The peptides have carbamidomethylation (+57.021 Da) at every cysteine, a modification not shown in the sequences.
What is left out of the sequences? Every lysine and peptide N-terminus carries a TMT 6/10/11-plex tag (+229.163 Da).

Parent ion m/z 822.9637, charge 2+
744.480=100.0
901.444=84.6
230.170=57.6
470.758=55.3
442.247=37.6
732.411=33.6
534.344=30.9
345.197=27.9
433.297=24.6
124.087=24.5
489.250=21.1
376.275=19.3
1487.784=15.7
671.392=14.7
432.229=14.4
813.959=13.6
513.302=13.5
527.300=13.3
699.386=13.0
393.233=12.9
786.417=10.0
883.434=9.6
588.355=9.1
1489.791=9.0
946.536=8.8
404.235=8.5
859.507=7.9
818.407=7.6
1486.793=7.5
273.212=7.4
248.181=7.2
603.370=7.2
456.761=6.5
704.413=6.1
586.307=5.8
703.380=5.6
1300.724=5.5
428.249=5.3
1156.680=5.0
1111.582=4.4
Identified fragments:
y5 744.480
b7 901.444
tag ion 230.170
y3 534.344
b1 345.197
y2 433.297
b3 489.250
y1 376.275
a5 671.392
b2 432.229
precursor-H2O²⁺ 813.959
b5 699.386
b6 786.417
b7-H2O 883.434
y7 946.536
a2 404.235
y6 859.507
b4 586.307
y11 1300.724
y9 1156.680
b9 1111.582
Shortlist:
  DSGPLSDPITGK: 0.99
Modified residues: only the fixed ones
Molecular formula: C66[13C]8H123N15[15N]2O24
Monoisotopic mass: 1643.9136 Da
Precursor mass error: -0.5 ppm
Cleavages seen: 10 of 11
Neutral mass: 1643.913 Da
Order taken from the database: P8-I9

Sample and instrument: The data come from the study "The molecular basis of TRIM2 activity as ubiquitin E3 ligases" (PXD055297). Species listed for the study: Homo sapiens and Mus musculus. The study identifies ubiquitination substrates of the E3 ligase TRIM2 with ubiquitin-specific proximity labelling and TMT proteomics in transfected HEK293-T cells, maps TMEM106B ubiquitination sites and interactors, and profiles the full proteome of wild type versus TRIM2/TRIM3 double knockout mouse stem cell-derived neurons. Sample details: method: TMT isobaric labelling, high pH reversed-phase fractionation, nanoLC-MS/MS DDA; fraction: fraction 10. Digestion enzyme: trypsin. Fragmentation: HCD.